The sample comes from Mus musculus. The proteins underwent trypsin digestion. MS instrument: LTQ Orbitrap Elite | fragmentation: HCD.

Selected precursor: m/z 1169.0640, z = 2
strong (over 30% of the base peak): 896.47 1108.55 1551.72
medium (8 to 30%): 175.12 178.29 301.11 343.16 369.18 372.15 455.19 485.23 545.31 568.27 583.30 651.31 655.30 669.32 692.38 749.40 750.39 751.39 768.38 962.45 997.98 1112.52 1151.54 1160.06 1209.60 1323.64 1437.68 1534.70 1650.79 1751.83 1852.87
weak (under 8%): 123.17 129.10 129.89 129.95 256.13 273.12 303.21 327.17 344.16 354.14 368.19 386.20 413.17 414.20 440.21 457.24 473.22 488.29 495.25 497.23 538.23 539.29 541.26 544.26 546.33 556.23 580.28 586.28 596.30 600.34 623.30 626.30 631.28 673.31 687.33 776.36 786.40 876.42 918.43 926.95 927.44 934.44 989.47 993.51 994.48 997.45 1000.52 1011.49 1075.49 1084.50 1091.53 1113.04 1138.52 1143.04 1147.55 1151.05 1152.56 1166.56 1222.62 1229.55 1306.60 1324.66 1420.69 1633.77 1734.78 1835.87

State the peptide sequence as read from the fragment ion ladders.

Neutral mass 2336.113 Da (precursor m/z 1169.0640, 2+).

y ladder (C-terminus first), start = water + proton (19.018):
y1 175.12: +156.10 = R
y2 303.21: +128.09 = K
y4 488.29: +185.08 = perhaps A + N, or G + Q (order unknown)
y5 545.31: +57.02 = G
y6 692.38: +147.07 = F
y7 749.40: +57.02 = G
y8 896.47: +147.07 = F
y9 1011.49: +115.02 = D
y10 1108.55: +97.06 = P
y11 1209.60: +101.05 = T
y12 1323.64: +114.04 = N
y13 1437.68: +114.04 = N
y14 1551.72: +114.04 = N
y15 1650.79: +99.07 = V
y16 1751.83: +101.04 = T
y17 1852.87: +101.04 = T
Between the last y ion and the whole peptide (MH+): 484.25 = a gap that this step does not resolve

Take a proton (1.007) as the start and read the b series from the N-terminus:
b ion 343.16: +342.15 = a gap that this step does not resolve
b ion 414.20: +71.04 = A
b ion 485.23: +71.03 = A
b ion 586.28: +101.05 = T
b ion 687.33: +101.05 = T
b ion 786.40: +99.07 = V

These singly charged ions give only part of the sequence: [342.15 Da]AATTVNNNTPDFGFG[185.08 Da]KR.

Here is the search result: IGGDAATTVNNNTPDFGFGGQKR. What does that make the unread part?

The gap of 342.15 is IGGD, calculated 342.154.
The gap of 185.08 is GQ, calculated 185.080.
Calculated mass 2336.115 Da; observed 2336.113 Da.

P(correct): 99%
Identified fragments:
175.12: y1
303.21: y2
488.29: y4
545.31: y5
692.38: y6
749.40: y7
896.47: y8
1011.49: y9
1108.55: y10
1209.60: y11
1323.64: y12
1437.68: y13
1551.72: y14
776.36: y14^2
1650.79: y15
1751.83: y16
876.42: y16^2
1852.87: y17
926.95: y17^2
997.98: y19^2
1112.52: y22^2
343.16: b4
414.20: b5
485.23: b6
586.28: b7
687.33: b8
786.40: b9
994.48: y9-17
1091.53: y10-17
596.30: y11-18^2
1306.60: y12-17
1534.70: y14-17
1633.77: y15-17
1835.87: y17-17
918.43: y17-17^2
989.47: y19-17^2
1075.49: y21-17^2
568.27: b7-18
669.32: b8-18
768.38: b9-18
997.45: b11-17
386.20: a5
457.24: a6
1160.06: precursor-18^2
301.11: int. GGDA